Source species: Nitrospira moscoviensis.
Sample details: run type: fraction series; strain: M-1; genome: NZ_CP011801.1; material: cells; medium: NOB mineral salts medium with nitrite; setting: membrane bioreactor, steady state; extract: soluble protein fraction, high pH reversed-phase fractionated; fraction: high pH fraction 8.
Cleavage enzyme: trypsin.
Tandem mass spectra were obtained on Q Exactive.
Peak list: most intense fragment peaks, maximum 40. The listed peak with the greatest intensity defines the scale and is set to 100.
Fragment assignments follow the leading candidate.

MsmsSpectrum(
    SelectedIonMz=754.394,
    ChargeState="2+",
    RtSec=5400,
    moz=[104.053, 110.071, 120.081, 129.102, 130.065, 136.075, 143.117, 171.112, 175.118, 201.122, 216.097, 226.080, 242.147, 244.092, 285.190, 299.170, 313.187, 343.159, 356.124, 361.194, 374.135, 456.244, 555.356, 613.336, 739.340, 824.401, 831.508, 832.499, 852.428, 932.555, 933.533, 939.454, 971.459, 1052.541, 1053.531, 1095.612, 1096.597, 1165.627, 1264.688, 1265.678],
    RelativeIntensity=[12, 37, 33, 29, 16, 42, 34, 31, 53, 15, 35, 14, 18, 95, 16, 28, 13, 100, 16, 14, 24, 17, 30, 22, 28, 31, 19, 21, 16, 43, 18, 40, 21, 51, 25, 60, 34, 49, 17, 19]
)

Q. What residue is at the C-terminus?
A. R, that is, arginine.

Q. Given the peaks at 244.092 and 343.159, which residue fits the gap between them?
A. Gap: 99.067 | Match: valine (V) | Residue mass: 99.068

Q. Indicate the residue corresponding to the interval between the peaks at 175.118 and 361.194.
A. Peak-to-peak difference 186.076; matches tryptophan (W), residue mass 186.079.

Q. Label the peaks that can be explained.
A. y1 (175.118); y2 (361.194); y5 (739.340); y6 (852.428); y7 (939.454); y8 (1052.541); y9 (1165.627); y10 (1264.688); b2 (244.092); b3 (343.159); b4 (456.244); b2-H2O (226.080); a2 (216.097); internal LS (201.122); imm. Y (136.075)

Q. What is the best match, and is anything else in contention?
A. NEVILSLSQYWR
Probability correct: 0.99
Looks chimeric with: VAAGIYTYLPLGLR (2+), giving b2 (171.112); b3 (242.147); b4 (299.170); y5 (555.356); y9 (1095.612)